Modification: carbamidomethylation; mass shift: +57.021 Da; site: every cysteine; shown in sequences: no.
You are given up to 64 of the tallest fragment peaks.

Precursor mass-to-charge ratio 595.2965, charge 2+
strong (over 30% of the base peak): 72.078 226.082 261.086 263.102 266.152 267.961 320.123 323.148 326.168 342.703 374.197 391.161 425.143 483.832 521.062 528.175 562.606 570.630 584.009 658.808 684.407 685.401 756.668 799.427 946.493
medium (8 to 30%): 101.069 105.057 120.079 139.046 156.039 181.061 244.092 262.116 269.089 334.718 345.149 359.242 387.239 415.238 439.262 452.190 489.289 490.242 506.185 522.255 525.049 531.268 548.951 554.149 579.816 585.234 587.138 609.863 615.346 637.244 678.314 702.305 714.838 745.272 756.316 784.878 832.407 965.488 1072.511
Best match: ENFDPVEIAR (0.98)
Calculated mass: 1188.5775 Da; Error: +0.8 ppm; Matched intensity: 31%; Cleavages seen: 5 of 9; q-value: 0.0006; From protein: indole-3-glycerol-phosphate synthase (L484_004864, W9QFM4); Protein positions: 191-200; Measured neutral mass: 1188.578 Da
Assigned peaks:
Imm-V 72.08
Imm-F 120.08
b2-H2O 226.08
b2 244.09
internal-PVE 326.17
y6++ 342.70
y3 359.24
b3 391.16
b4 506.19
y9-NH3++ 522.26
b5-H2O 585.23
y6 684.41
b6 702.31
y7 799.43
y8 946.49

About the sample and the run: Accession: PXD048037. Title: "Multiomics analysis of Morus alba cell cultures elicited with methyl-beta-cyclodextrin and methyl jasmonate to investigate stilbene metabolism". Taxon: Morus alba. The sample: material: suspension culture cells; extract: total protein, phenol extraction, tryptic digest. Proteins were subjected to digestion with trypsin. The peptide ions were fragmented by CID; the mass spectrometer was 6550 iFunnel Q-TOF LC/MS.